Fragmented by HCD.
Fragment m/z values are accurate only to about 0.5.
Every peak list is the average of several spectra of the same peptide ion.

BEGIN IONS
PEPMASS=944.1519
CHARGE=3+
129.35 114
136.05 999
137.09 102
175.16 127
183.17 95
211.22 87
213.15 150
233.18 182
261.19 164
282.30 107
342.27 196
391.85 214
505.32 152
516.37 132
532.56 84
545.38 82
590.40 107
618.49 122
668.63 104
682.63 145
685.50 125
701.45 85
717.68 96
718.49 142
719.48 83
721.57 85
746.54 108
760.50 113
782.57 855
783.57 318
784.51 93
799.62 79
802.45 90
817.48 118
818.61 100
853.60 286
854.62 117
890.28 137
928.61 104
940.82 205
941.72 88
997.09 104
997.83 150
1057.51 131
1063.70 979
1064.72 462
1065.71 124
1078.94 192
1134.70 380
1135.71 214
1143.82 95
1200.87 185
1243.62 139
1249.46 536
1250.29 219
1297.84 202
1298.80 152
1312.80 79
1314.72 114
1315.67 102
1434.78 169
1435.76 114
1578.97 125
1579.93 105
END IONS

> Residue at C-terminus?
R, arginine.

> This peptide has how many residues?
Residues: 27.

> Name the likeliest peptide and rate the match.
LGYPDEYLTTVSGHYAPIAPGGSPVIR (0.99)

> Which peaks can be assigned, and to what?
136.05 Y immonium | 1063.70 y11+ | 782.57 y8+ | 1249.46 y24++ | 1064.72 y11+ isotope | 1134.70 y12+ | 783.57 y8+ isotope | 853.60 y9+ | 391.85 y8++ | 1135.71 y12+ isotope | 940.82 y19++ | 1297.84 y13+ | 1078.94 y21++ | 1200.87 y23++ | 1434.78 y14+ | 1298.80 y13+ isotope | 890.28 y18++ | 175.16 y1+ | 685.50 y7+ | 1578.97 y16+ | 854.62 y9+ isotope | 1435.76 y14+ isotope | 746.54 y15++ | 1579.93 y16+ isotope | 997.09 y20++ | 532.56 y11++